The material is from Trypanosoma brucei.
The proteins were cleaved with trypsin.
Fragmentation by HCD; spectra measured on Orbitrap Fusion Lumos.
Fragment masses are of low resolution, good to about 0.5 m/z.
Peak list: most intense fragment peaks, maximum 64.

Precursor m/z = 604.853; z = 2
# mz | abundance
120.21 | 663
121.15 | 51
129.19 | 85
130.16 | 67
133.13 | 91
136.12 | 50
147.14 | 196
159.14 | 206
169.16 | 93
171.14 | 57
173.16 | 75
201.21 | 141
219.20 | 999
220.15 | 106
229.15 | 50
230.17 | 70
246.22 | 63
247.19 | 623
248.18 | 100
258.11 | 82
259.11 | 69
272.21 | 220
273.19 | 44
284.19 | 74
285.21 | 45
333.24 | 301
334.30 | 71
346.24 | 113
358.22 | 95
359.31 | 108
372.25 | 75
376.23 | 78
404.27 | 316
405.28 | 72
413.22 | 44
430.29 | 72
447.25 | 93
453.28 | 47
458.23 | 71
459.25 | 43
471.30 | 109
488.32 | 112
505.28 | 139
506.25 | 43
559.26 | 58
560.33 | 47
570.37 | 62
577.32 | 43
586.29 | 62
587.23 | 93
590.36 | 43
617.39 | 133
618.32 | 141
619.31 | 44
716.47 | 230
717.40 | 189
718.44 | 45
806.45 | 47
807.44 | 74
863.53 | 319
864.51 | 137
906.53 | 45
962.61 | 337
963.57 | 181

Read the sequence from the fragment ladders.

Precursor record: m/z 604.853 | charge 2+ | neutral mass 1207.691 Da.

Reading from the C-terminal end, the y series starts at water plus a proton (19.018):
y1 147.14: +128.12 = K/Q
y2 246.22: +99.08 = V
y3 359.31: +113.09 = L/I
y4 488.32: +129.01 = E
y5 617.39: +129.07 = E
y6 716.47: +99.08 = V
y7 863.53: +147.06 = F
y8 962.61: +99.08 = V
Step from the last y ion to MH+: 246.09 = a gap (could be D + M, or F + V, or M(+15.99) + V, in either order)

b ions in order from the N-terminus, measured from a proton (1.007):
b2 247.19: +246.18 = a gap (could be D + M, or F + V, or M(+15.99) + V, in either order)
b3 346.24: +99.05 = V
b ion 963.57: +617.33 = unidentified residues
The gap from the last b ion to the whole peptide (MH+, less water) is 227.12, which corresponds to a gap (could be A + R, or K/Q + V, or L/I + N, in either order)

These steps get as far as [246.18 Da]VFVEELV(K/Q), leaving the gaps open. Leu and Ile weigh the same, so both are written L.

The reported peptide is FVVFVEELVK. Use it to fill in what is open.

FV weighs 246.137, for the gap of 246.18.
Total: 1207.685 Da calculated, 1207.691 Da from the precursor.

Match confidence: 99%
Labelled peaks:
129.19	y1-H2O
147.14	y1
219.20	a2
230.17	b2-NH3
246.22	y2
247.19	b2
346.24	b3
359.31	y3
471.30	y4-NH3
488.32	y4
617.39	y5
716.47	y6
863.53	y7
864.51	y7 isotope
962.61	y8
963.57	b8